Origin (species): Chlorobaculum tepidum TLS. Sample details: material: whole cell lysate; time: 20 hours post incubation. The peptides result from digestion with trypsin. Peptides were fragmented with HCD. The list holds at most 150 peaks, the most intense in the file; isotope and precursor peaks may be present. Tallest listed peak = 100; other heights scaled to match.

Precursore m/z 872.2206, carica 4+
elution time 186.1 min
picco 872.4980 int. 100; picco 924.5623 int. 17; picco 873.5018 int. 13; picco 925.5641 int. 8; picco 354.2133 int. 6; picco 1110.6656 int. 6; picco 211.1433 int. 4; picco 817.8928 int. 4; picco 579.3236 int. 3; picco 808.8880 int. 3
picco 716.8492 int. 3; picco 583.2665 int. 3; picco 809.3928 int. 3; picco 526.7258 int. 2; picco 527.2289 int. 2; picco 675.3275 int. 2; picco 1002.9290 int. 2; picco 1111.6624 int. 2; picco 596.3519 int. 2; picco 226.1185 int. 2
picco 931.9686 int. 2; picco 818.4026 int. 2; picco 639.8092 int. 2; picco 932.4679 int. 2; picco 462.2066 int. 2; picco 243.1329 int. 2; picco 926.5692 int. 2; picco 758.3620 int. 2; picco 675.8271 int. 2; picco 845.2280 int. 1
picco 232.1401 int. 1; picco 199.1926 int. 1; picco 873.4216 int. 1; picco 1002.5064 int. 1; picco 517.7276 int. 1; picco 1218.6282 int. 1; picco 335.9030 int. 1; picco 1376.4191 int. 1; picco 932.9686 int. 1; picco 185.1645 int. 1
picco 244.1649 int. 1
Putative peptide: M[+15.9949]TTVHEAHEIIATTTPLIEATVSVPLLQLQGR
Certainty: high
Modified residues: oxidation on M1; Intensity explained: 30%; Backbone bonds with an ion: 9 of 31; Taxon: Chlorobaculum tepidum; Precursor neutral mass: 3484.853 Da; Termini: one end was not made by the enzyme; Order not shown by the fragments: M1-H8, T13-L17, I18-V22, S23-V24, P25-Q30, G31-R32
Fragment assignments:
211.1433: int. PL
232.1401: y2
243.1329: int. EI
462.2066: b8(2+)
526.7258: b9(2+)
527.2289: b9(2+) 13C
583.2665: b10(2+)
639.8092: b11(2+)
675.3275: b12(2+)
675.8271: b12(2+) 13C
716.8492: b13-18(2+)
817.8928: b15-18(2+)
924.5623: y8
925.5641: y8 13C
926.5692: y8 13C2
931.9686: b17(2+)
932.4679: b17(2+) 13C
932.9686: b17(2+) 13C2
1110.6656: y10
1111.6624: y10 13C